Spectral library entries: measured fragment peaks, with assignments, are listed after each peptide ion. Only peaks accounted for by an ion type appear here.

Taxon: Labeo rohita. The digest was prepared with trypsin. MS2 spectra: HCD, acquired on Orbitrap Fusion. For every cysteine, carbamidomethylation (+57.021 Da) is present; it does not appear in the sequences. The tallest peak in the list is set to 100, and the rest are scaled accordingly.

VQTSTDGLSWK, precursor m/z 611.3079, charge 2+
129.101 29 y1-H2O
147.112 17 y1
159.091 23 W immonium
200.138 10 a2
211.106 30 b2-NH3
228.133 53 b2
333.189 9 y2
420.222 25 y3
552.767 21 y10-H2O²⁺
590.327 20 y5
705.355 15 y6
806.399 22 y7
893.431 34 y8
976.473 8 y9-H2O
994.477 100 y9
1105.508 15 y10-NH3
Confidence: 99%

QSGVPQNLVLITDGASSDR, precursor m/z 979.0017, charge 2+
175.116 10 y1
216.096 34 b2
226.117 28 internal PQ
255.108 10 b3-H2O
273.117 48 b3
340.158 38 internal PQN
344.190 41 a4
354.175 27 b4-H2O
355.159 11 b4-NH3
372.185 38 b4
453.242 34 internal PQNL
552.308 23 internal PQNLV
592.264 46 y6
665.394 17 internal PQNLVL
793.406 33 y15²⁺
793.906 40 y15²⁺ isotope
807.385 18 b8-NH3
808.340 54 y8
824.424 10 b8
921.418 40 y9
969.976 17 precursor-H2O²⁺
970.484 38 precursor-NH3²⁺
1034.497 79 y10
1133.568 54 y11
1246.662 18 y12
1360.690 25 y13
1585.799 100 y15
Confidence: 99%